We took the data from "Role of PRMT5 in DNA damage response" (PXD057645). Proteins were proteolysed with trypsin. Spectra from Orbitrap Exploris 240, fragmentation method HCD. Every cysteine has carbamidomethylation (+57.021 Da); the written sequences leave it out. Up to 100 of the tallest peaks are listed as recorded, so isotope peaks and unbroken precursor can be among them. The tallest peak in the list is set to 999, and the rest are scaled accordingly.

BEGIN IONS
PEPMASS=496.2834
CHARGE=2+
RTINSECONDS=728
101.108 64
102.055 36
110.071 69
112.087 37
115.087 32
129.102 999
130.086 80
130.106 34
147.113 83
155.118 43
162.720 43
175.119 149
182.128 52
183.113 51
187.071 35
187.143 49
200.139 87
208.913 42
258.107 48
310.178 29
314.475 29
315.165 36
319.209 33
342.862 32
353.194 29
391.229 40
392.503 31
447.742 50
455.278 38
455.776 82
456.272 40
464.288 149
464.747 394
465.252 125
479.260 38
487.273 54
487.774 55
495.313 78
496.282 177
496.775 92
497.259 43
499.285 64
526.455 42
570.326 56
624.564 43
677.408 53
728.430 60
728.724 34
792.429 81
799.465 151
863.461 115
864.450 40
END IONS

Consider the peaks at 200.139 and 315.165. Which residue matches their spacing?
Gap of 115.026 observed, consistent with residue mass 115.027 for aspartate (D).

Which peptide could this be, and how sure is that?
1. KADALKAM[+15.9949]K: 99%

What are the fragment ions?
147.113 = y1; 677.408 = y6; 792.429 = y7; 863.461 = y8; 200.139 = b2; 315.165 = b3; 499.285 = b5; 129.102 = y1-18; 130.086 = y1-17; 728.430 = y7-64; 799.465 = y8-64; 182.128 = b2-18; 183.113 = b2-17; 101.108 = a1; 464.288 = precursor-64^2; 487.273 = precursor-18^2; 487.774 = precursor-17^2; 496.282 = precursor^2; 258.107 = internal ADA; 130.106 = y1-18 isotope

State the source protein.
THO complex subunit 4 (ALYREF, Q86V81), residues 156 to 164.

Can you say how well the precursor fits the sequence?
A theoretical m/z of 496.2839 puts the error at -1.0 ppm.

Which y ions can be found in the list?
y1, y6, y7 and y8.

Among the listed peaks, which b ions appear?
b2, b3 and b5.